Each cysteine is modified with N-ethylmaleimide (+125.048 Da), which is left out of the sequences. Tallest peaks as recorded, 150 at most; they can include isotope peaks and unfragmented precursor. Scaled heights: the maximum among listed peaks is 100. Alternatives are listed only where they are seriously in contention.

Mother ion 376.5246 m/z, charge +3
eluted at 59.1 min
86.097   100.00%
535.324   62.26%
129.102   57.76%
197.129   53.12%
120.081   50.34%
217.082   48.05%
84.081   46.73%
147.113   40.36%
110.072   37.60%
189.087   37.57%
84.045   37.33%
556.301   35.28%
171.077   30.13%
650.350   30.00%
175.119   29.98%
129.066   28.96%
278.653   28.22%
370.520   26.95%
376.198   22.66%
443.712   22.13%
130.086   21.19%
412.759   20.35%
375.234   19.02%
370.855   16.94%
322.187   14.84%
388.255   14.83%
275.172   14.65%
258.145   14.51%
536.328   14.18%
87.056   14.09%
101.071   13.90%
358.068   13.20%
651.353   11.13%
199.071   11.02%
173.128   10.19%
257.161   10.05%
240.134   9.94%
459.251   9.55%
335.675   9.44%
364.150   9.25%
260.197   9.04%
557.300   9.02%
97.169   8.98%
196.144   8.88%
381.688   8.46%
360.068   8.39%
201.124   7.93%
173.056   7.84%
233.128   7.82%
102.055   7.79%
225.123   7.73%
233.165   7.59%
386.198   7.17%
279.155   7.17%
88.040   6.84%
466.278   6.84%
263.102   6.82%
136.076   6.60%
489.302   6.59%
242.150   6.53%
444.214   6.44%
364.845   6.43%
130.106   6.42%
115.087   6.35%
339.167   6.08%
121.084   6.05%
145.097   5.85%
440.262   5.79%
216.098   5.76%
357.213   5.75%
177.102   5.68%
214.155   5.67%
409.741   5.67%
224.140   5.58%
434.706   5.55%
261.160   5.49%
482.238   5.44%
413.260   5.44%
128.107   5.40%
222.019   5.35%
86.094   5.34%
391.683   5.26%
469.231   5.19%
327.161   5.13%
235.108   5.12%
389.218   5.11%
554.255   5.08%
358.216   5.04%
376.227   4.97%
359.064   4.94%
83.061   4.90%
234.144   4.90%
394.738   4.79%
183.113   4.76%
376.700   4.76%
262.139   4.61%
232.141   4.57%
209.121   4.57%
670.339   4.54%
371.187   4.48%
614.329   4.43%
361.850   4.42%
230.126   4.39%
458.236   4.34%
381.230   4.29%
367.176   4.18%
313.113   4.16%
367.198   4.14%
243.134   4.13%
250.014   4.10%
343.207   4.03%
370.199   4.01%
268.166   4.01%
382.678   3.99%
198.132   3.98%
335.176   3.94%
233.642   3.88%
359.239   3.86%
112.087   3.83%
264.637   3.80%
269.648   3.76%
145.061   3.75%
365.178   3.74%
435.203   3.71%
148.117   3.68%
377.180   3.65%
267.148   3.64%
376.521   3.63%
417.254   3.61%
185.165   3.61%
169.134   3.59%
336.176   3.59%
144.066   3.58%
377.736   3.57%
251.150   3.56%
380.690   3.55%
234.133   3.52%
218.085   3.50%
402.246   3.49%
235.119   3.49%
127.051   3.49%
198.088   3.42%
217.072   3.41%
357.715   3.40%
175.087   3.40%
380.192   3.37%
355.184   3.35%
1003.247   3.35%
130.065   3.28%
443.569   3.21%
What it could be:
#1 QIDTNPHFR (0.99)
Error: +0.0 ppm | Intensity explained: 34% | Cleavages seen: 7 of 8 | Protein match: Short stop, isoform H (shot, A1Z9J3) | Location: 587-595 | Organism: Drosophila melanogaster | Measured neutral mass: 1126.552 Da
What each peak is: imm(L/I) (86.10), imm(F) (120.08), imm(H) (110.07), imm(Q-NH3) (84.05), y4 (556.30), y1 (175.12), y4^2 (278.65), prec-H2O^3 (370.52), y7^2 (443.71), prec-H2O^3 M+1 (370.86), y2 (322.19), imm(N) (87.06), a1 (101.07), y3 (459.25), y5^2 (335.68), y4 M+1 (557.30), b2-NH3 (225.12), y6^2 (386.20), y4^2 M+1 (279.16), imm(D) (88.04), b2 (242.15), y7^2 M+1 (444.21), b3-H2O (339.17), imm(F) M+1 (121.08), a2 (214.16), b2-H2O (224.14), y7-H2O^2 (434.71), y5-NH3^2 (327.16), b5-H2O (554.26), y5 (670.34), prec-H2O^3 M+2 (371.19), y3^2 (230.13), imm(R-NH3) (112.09), y7-H2O^2 M+1 (435.20), y5^2 M+1 (336.18)

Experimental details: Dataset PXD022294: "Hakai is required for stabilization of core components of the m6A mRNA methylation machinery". Sample from Drosophila melanogaster. Sample details: strain: S2R+; material: cells; genotype: control knockdown (lacZ dsRNA). The enzyme used for digestion was trypsin. Mass spectrometer: Q Exactive Plus. Fragmentation method: HCD.